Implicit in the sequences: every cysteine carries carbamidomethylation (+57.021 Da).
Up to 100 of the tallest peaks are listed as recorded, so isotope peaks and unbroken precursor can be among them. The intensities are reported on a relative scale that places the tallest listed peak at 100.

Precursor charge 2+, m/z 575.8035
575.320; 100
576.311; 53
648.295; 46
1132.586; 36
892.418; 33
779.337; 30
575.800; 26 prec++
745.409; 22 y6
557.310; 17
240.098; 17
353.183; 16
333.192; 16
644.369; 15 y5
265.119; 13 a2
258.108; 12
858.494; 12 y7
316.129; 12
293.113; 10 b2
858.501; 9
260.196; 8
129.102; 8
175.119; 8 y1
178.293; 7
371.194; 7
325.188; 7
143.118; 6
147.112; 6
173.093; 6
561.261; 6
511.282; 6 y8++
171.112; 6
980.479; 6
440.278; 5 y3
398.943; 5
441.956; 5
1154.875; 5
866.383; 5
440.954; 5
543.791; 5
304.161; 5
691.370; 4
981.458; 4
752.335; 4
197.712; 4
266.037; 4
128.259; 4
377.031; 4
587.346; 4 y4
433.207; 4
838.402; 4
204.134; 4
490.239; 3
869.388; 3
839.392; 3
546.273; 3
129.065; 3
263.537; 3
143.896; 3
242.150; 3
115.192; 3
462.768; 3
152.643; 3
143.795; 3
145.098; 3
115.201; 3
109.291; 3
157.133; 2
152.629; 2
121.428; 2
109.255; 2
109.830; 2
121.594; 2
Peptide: EYLTGFHKR
Match confidence: 99%
Chemical formula: C53H79N15O14
Theoretical neutral mass: 1149.5931 Da
Error: -0.6 ppm
Matched intensity: 17%
Cleavages seen: 7 of 8
From protein: Nucleolar protein 12 (Nol12, Q8BG17)
Protein positions: 30-38
Precursor neutral mass: 1149.592 Da

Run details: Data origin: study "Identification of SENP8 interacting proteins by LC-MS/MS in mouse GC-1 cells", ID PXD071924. Sample origin: Mus musculus. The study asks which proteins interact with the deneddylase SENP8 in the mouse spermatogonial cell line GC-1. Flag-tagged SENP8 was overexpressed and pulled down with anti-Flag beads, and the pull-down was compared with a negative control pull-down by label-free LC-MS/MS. Experimental condition: strain: GC-1 spermatogonial cell line; material: cell lysate; extract: anti-Flag immunoprecipitation, in-gel digest. Digestion was done with trypsin. Instrument = Orbitrap Fusion Lumos. Fragments with a clear isotope pattern were recalculated as singly charged ions.